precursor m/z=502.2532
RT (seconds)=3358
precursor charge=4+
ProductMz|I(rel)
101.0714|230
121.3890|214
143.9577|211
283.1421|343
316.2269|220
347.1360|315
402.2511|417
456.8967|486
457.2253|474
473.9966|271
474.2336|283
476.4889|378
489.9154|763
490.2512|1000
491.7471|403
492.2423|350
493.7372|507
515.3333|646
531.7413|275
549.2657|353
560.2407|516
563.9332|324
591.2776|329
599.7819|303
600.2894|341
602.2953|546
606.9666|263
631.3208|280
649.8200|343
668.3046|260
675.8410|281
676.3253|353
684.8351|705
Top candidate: NPANAAVAVTDGLMQLLNR and a calcium ion in place of two protons (+37.947 Da), position not fixed by the fragments
P(correct): 0.40
Measured neutral mass: 2004.984 Da
Identified fragments: y12(2+) 684.8351, y4 515.3333, y3 402.2511, y9(2+) 549.2657, y12-17(2+) 676.3253, b3 283.1421, y10-17(2+) 591.2776, y10(2+) 599.7819, y12-18(2+) 675.8410, imm Q 101.0714

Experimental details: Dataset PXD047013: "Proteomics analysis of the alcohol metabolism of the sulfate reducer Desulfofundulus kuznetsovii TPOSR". The sample comes from Desulfofundulus sp. TPOSR. Proteolysis: trypsin. The spectra come from Orbitrap Exploris 480, and fragmentation was by HCD.